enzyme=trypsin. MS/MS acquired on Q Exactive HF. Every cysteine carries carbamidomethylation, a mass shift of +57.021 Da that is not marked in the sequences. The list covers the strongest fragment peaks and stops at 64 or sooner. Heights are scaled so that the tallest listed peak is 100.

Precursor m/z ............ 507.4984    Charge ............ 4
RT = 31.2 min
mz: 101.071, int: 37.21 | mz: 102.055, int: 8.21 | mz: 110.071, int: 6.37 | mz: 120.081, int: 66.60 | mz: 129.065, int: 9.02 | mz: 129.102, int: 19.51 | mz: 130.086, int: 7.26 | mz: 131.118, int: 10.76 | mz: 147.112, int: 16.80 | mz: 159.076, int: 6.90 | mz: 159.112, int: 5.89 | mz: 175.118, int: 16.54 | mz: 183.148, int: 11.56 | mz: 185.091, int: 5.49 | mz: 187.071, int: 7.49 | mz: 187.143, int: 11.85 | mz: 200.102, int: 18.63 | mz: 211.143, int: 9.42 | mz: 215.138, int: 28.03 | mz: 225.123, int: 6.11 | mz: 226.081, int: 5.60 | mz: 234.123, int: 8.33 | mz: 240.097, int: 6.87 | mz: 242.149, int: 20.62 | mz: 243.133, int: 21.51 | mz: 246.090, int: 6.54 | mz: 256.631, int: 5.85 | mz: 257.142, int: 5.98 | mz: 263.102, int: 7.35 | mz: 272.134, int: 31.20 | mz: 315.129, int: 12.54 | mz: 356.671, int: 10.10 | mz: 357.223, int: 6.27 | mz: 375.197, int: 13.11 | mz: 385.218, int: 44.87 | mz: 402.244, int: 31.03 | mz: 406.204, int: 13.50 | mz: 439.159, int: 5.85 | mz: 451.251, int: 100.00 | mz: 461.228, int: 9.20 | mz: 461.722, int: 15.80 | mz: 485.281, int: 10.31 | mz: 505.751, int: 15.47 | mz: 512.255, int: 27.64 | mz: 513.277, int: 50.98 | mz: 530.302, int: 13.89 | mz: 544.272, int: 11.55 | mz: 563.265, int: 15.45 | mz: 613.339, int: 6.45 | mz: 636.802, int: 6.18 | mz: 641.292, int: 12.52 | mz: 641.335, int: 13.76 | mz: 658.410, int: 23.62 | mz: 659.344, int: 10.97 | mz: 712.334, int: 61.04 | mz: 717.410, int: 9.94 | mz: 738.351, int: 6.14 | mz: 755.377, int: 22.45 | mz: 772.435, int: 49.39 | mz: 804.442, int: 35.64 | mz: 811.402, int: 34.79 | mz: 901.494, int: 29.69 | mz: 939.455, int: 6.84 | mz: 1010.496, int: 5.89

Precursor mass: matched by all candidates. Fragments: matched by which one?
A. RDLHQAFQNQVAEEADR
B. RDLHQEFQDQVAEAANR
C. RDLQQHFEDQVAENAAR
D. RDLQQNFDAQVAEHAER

Option D: RDLQQNFDAQVAEHAER.

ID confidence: confident, 99%
Marked peaks: 175.118 -> y1 +R, 375.197 -> y3 +AE, 512.255 -> y4 +H, 256.631 -> y4^2, 641.292 -> y5 +E, 712.334 -> y6 +A, 356.671 -> y6^2, 811.402 -> y7 +V, 406.204 -> y7^2, 939.455 -> y8 +Q, 1010.496 -> y9 +A, 505.751 -> y9^2, 563.265 -> y10^2 +D, 636.802 -> y11^2 +F, 272.134 -> b2 +RD, 385.218 -> b3 +L, 513.277 -> b4 +Q, 257.142 -> b4^2, 641.335 -> b5 +Q, 755.377 -> b6 +N, 461.228 -> y8-H2O^2, 461.722 -> y8-NH3^2, 738.351 -> b6-NH3, 357.223 -> a3, 485.281 -> a4, 613.339 -> a5, 159.076 -> internal DA-CO, 187.071 -> internal DA, 200.102 -> internal AQ, 242.149 -> internal LQ, 263.102 -> internal FD, 315.129 -> internal DAQ, 101.071 -> Q immonium, 102.055 -> E immonium, 110.071 -> H immonium, 120.081 -> F immonium